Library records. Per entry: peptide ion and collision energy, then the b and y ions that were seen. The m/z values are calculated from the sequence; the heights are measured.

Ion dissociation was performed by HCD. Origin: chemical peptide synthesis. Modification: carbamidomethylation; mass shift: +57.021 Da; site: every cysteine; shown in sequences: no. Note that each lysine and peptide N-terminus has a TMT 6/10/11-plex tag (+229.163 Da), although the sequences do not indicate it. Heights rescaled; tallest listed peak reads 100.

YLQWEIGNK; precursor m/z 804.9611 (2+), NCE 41
'376.276','37' <y1>;'393.234','100' <b1>;'506.318','67' <b2>;'547.340','67' <y3>;
'634.376','71' <b3>;'660.424','41' <y4>;'789.467','25' <y5>;'820.456','25' <b4>;
'949.498','51' <b5>;'975.546','23' <y6>;'1216.689','7' <y8>

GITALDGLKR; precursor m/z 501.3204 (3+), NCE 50
'175.119','100' <y1>;'266.692','3' <y2++>;'287.192','90' <b1>;'351.745','39' <y4++>;
'400.276','73' <b2>;'409.258','2' <y5++>;'501.319','97' <y7++>;'532.377','2' <y2>;
'551.843','2' <y8++>;'572.361','61' <b4>;'685.445','23' <b5>;'702.482','20' <y4>;
'800.472','25' <b6>;'817.509','4' <y5>;'857.493','10' <b7>;'930.593','3' <y6>;
'1001.630','3' <y7>;'1102.678','2' <y8>

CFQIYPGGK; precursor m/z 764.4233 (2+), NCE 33
'376.276','11' <y1>;'390.201','25' <b1>;'433.297','5' <y2>;'490.319','6' <y3>;
'537.269','13' <b2>;'587.371','100' <y4>;'665.328','42' <b3>;'778.412','42' <b4>;
'863.519','12' <y6>;'941.475','37' <b5>;'991.577','6' <y7>;'1038.528','1' <b6>;
'1095.549','1' <b7>;'1138.646','7' <y8>;'1152.571','3' <b8>

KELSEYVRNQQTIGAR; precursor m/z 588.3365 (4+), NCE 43
'175.119','100' <y1>;'246.156','8' <y2>;'259.158','1' <y5++>;'294.218','13' <b1++>;
'303.178','35' <y3>;'358.739','53' <b2++>;'415.281','21' <b3++>;'416.262','21' <y4>;
'458.797','20' <b4++>;'488.626','6' <b8+++>;'517.309','40' <y5>;'522.289','4' <y9++>;
'523.318','93' <b5++>;'526.640','5' <b9+++>;'569.326','11' <b10+++>;'571.823','4' <y10++>;
'587.428','5' <b1>;'604.850','53' <b6++>;'612.012','13' <b11+++>;'645.368','21' <y6>;
'645.695','9' <b12+++>;'653.355','17' <y11++>;'654.384','23' <b7++>;'702.397','7' <b14+++>;
'716.471','4' <b2>;'717.876','4' <y12++>;'726.076','8' <b15+++>;'761.392','13' <y13++>;
'773.426','14' <y7>;'817.934','10' <y14++>;'829.555','2' <b3>;'853.486','6' <b10++>;
'882.455','7' <y15++>;'887.469','18' <y8>;'917.515','3' <b11++>;'1045.629','5' <b5>